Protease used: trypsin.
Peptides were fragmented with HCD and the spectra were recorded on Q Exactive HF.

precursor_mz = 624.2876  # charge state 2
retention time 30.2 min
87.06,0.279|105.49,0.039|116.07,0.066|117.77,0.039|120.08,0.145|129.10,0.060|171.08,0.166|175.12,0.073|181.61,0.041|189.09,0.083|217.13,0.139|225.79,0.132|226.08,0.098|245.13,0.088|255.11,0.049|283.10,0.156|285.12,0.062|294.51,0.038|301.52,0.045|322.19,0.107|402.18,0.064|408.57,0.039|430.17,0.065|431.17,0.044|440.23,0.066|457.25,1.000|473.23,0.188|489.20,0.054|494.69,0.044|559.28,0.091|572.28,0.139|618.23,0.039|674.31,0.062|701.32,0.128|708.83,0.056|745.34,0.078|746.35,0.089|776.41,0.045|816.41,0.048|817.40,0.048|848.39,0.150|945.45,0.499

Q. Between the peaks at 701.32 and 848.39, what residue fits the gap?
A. A difference of 147.07 is observed; it matches phenylalanine (F), residue mass 147.07.

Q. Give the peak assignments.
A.
175.12: y1
457.25: y4
572.28: y5
701.32: y6
848.39: y7
945.45: y8
473.23: y8++
189.09: b2
440.23: y4-NH3
171.08: b2-H2O
285.12: b3-H2O
217.13: internal PF-CO
245.13: internal PF
489.20: internal PFED
87.06: Imm-N
120.08: Imm-F

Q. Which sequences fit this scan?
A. STNPFEDPQGR
Posterior probability: 0.99

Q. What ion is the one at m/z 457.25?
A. At m/z 457.25 the ion is y4, which denotes the last 4 residues (PQGR), charge 1+.

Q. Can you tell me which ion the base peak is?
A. It is y4 at m/z 457.25: the last 4 residues (PQGR), charge 1+.

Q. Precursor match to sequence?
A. The deviation from the calculated m/z of 624.2862 is +2.3 ppm.

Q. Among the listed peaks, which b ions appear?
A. b2.